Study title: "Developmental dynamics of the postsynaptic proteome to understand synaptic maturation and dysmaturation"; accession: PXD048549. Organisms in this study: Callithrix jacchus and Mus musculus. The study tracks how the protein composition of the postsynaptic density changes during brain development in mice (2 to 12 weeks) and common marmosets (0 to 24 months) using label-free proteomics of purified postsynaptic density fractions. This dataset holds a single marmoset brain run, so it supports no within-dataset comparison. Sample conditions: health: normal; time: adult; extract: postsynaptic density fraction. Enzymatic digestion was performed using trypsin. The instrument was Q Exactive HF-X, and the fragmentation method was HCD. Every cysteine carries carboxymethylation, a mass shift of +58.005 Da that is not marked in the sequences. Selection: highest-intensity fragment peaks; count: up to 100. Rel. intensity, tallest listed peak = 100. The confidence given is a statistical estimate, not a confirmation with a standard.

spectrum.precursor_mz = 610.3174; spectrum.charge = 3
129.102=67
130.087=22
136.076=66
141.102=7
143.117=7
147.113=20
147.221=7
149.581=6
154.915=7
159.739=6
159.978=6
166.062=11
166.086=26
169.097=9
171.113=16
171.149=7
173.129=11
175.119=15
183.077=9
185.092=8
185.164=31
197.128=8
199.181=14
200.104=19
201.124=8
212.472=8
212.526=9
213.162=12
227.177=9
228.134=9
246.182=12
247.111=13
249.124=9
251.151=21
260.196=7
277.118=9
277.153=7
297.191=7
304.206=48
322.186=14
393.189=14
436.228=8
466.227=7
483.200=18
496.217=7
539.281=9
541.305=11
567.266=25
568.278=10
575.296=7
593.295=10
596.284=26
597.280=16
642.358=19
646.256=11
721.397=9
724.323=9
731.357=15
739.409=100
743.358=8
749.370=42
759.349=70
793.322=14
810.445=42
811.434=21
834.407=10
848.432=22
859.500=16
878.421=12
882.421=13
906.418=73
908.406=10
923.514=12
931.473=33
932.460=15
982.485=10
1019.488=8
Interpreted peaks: y1-H2O (129.102) | y1-NH3 (130.087) | immonium Y (136.076) | y1 (147.113) | b2 (251.151) | y2 (260.196) | b3 (322.186) | internal PTGH (393.189) | b4 (483.200) | y5 (541.305) | b5 (596.284) | y6 (642.358) | y7-H2O (721.397) | a6 (731.357) | y7 (739.409) | b6 (759.349) | y8 (810.445) | a7 (878.421) | b7 (906.418) | b8 (1019.488)
Interpretation: IHACLYFIAPTGHSLK
P(correct): 99%
Theoretical neutral mass: 1827.9342 Da
Share of listed intensity explained: 46%
Cleavages seen: 12 of 15
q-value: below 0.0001
Measured neutral mass: 1827.930 Da